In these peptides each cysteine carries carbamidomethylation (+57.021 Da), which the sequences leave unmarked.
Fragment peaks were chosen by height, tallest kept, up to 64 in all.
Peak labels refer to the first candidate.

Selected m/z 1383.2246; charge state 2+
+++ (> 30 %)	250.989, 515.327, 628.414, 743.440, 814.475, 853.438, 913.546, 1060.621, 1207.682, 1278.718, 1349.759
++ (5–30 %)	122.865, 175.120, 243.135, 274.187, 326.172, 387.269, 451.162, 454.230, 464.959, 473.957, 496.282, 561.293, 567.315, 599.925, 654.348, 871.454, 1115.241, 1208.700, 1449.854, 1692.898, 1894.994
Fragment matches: 175.120 is y1, 243.135 is b2, 274.187 is y2, 326.172 is b3-18, 387.269 is y3, 496.282 is b5-18, 515.327 is y5, 567.315 is b6-18, 628.414 is y6, 654.348 is b7-18, 743.440 is y7, 814.475 is y8, 853.438 is b9-18, 871.454 is b9, 913.546 is y9, 1060.621 is y10, 1207.682 is y11, 1278.718 is y12, 1349.759 is y13, 1692.898 is y16, 1894.994 is y18
Best hit: ELTLGASQATTDEVAAFFVADLGAIVR
ID confidence: 99%
Calculated monoisotopic mass: 2764.4283 Da | Precursor mass error: +2.3 ppm | Cleavages seen: 15 of 26 | Protein: Antizyme inhibitor 2 (AZIN2, Q96A70) | Location: 25-51 | Residues whose order the peaks leave open: E1-L2, T3-A9, D12-V14, G23-A24

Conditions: Sample: Homo sapiens. Proteins were digested with trypsin. Fragmentation was carried out by HCD.